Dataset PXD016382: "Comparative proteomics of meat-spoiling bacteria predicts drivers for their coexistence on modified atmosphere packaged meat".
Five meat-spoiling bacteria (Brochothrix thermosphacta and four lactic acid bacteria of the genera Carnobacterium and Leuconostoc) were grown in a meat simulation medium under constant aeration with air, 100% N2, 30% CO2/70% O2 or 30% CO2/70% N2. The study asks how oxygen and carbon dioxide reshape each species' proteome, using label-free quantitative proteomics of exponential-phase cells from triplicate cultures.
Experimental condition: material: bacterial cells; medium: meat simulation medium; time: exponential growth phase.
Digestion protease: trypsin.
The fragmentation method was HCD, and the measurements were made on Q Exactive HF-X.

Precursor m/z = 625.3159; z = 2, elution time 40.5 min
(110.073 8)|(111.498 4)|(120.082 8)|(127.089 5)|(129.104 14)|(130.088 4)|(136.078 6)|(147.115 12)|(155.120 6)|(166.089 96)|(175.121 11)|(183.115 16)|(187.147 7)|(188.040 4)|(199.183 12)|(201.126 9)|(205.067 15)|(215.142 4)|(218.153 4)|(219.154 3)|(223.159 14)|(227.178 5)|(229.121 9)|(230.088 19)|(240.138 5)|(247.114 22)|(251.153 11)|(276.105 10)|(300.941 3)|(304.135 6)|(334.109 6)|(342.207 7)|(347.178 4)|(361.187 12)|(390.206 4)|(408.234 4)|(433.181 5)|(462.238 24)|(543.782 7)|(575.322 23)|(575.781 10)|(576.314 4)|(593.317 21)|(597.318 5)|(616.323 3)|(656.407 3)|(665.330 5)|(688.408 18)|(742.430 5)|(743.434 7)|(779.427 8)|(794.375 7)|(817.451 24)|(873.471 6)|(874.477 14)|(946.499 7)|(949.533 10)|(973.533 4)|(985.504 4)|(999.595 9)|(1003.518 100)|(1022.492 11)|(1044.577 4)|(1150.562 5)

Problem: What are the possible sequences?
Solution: VM(ox)GEELLTGER (confidence 99%)

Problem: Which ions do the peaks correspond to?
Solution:
m/z 175.121: y1
m/z 361.187: y3
m/z 462.238: y4
m/z 575.322: y5
m/z 688.408: y6
m/z 817.451: y7
m/z 946.499: y8
m/z 1003.518: y9
m/z 1150.562: y10
m/z 575.781: y10^2
m/z 247.114: b2
m/z 304.135: b3
m/z 433.181: b4
m/z 985.504: y9-H2O
m/z 543.782: y10-CH4SO^2
m/z 183.115: b2-CH4SO
m/z 240.138: b3-CH4SO
m/z 593.317: p-CH4SO^2
m/z 334.109: internal M(ox)GE
Likely also present: LLDIETSNTSR (2+), giving b2 227.178, b3 342.207, y6 665.330, y7 794.375, y9 1022.492